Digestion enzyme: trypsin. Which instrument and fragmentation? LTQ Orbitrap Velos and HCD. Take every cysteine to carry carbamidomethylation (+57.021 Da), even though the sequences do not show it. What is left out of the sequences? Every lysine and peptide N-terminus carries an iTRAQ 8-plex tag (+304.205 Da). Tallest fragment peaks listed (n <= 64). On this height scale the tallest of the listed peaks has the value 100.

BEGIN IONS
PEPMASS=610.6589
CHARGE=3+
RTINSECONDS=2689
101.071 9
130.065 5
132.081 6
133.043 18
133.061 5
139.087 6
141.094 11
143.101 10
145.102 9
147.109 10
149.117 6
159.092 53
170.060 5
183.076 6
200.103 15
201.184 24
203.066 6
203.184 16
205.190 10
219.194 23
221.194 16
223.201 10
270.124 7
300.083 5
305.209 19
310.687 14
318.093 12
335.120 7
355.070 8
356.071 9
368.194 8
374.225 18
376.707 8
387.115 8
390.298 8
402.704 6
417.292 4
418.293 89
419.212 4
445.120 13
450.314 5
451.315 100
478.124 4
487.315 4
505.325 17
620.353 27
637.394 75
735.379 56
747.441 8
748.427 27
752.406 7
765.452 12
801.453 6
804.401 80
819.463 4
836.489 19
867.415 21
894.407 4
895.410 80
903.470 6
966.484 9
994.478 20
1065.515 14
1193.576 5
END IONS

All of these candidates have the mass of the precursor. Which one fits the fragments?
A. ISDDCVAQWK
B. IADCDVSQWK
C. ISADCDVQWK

It is A, ISDDCVAQWK. The b and y ions that match come to 12 for A, 6 for B and 8 for C.

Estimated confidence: 0.99
Annotated peaks:
101.071 Q immonium
133.043 C(cam) immonium
159.092 W immonium
200.103 internal AQ
203.066 internal SD
300.083 internal SDD-H2O
305.209 cleaved tag
310.687 y2-NH3^2
318.093 internal SDD
390.298 a1
418.293 b1
451.315 y1
478.124 internal SDDC
487.315 b2-H2O
505.325 b2
620.353 b3
637.394 y2
735.379 b4
747.441 y3-H2O
748.427 y3-NH3
765.452 y3
819.463 y4-NH3
836.489 y4
867.415 a5
895.410 b5
966.484 a6
994.478 b6
1065.515 b7
1193.576 b8